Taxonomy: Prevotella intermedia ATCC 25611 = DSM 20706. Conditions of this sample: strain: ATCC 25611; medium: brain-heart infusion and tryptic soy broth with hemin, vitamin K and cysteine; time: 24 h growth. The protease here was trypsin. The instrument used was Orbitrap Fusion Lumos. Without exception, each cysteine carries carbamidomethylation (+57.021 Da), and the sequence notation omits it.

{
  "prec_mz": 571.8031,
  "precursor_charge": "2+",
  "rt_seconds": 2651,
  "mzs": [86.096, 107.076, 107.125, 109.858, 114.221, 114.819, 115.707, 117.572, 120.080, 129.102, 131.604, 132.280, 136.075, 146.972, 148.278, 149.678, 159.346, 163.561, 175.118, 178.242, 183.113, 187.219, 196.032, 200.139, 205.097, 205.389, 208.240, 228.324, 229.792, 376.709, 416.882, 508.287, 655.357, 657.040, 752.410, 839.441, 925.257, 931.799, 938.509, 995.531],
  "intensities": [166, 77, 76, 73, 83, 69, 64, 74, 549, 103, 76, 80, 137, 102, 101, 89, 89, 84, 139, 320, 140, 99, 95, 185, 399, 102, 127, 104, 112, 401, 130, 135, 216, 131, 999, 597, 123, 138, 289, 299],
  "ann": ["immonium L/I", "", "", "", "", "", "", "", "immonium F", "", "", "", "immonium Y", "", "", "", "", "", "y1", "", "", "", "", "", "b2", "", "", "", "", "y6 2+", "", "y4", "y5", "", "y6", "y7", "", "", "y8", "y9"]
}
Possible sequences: {"FGVSPFGIYR": "very high"}
Chemical formula: C56H79N13O13
Theoretical neutral mass: 1141.5920 Da
Precursor mass error: -0.3 ppm
Bond coverage: 7 of 9
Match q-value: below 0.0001
Measured neutral mass: 1141.592 Da
Stretches of unproven order: G7-Y9